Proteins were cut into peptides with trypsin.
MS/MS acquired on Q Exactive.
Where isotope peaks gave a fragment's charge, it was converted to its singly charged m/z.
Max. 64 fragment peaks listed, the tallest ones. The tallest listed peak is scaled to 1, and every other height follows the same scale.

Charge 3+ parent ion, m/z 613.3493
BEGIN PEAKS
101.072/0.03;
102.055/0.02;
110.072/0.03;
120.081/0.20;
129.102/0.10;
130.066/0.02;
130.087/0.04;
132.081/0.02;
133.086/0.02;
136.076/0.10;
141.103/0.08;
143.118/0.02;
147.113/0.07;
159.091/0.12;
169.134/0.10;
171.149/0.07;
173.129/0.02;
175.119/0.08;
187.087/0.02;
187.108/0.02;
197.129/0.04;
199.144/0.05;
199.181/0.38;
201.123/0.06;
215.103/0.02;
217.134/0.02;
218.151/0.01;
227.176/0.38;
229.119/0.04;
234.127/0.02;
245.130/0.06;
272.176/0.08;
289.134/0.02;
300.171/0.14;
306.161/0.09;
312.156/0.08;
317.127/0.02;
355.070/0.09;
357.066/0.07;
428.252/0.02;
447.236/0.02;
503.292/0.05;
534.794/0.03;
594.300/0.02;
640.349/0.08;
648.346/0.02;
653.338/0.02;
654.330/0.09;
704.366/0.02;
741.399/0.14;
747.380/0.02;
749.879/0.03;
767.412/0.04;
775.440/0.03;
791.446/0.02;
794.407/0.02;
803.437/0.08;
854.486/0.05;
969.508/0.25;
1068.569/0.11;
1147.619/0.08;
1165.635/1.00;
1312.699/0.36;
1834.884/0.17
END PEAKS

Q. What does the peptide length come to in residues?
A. 15 residues long.

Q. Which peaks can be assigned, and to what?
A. y1 +R at 175.119; y4 +TIN at 503.292; y5 +H at 640.349; y6 +T at 741.399; y7 +I at 854.486; y8 +D at 969.508; y9 +V at 1068.569; y9++ at 534.794; y10 +P at 1165.635; y11 +F at 1312.699; y12++ +W at 749.879; b2 +LL at 227.176; b13++ at 775.440; y10-H2O at 1147.619; y11-NH3++ at 648.346; a2 at 199.181; PV-CO internal at 169.134; VD-CO internal at 187.108; PV internal at 197.129; DI-CO internal at 201.123; VD internal at 215.103; FP-CO internal at 217.134; DI internal at 229.119; FP internal at 245.130; LW-CO internal at 272.176; LW internal at 300.171; PVD internal at 312.156; LWF internal at 447.236; immonium H at 110.072; immonium F at 120.081; immonium W at 159.091

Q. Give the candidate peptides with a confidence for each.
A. LLLWFPVDITHTINR
Estimated probability: 99%

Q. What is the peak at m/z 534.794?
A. At m/z 534.794: y9++, corresponding to the last 9 residues (VDITHTINR), charge 2+.

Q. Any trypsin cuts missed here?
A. No, none.